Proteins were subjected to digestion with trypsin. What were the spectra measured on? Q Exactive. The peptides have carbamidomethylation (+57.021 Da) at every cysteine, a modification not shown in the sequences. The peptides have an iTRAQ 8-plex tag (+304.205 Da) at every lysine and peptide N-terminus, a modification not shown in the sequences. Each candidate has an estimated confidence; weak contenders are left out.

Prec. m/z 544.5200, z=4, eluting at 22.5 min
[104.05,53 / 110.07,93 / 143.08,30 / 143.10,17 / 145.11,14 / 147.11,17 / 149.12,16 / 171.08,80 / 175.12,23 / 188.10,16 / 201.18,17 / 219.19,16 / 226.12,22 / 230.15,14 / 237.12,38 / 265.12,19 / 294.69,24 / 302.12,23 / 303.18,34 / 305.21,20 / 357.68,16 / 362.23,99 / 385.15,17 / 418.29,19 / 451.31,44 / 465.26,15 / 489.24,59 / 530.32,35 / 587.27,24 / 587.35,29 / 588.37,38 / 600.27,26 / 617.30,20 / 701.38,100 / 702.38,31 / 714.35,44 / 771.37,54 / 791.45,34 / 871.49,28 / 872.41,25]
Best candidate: GPAGNIGMPGM(+15.99)TGPQGEAGR
Confidence in the match: moderate, 70%
Not ruled out: GPAGNIGM(+15.99)PGMTGPQGEAGR - very weak, 25%
Protein match: Collagen type I alpha 2 (COLlA2, E2IPR2)
Residues: 897-916
Protein's organism: Ctenopharyngodon idella
Observed mass: 2174.051 Da
What each peak is (first sequence): 175.12 (y1+), 303.18 (y3+), 489.24 (y5+), 617.30 (y6+), 714.35 (y7+), 357.68 (y7++), 771.37 (y8+), 872.41 (y9+), 587.27 (y12++), 362.23 (b1+), 530.32 (b3+), 587.35 (b4+), 701.38 (b5+), 871.49 (b7+), 600.27 (y6-NH3+), 226.12 (internal PQ), 302.12 (internal PGM(+15.99)), 104.05 (imm. M)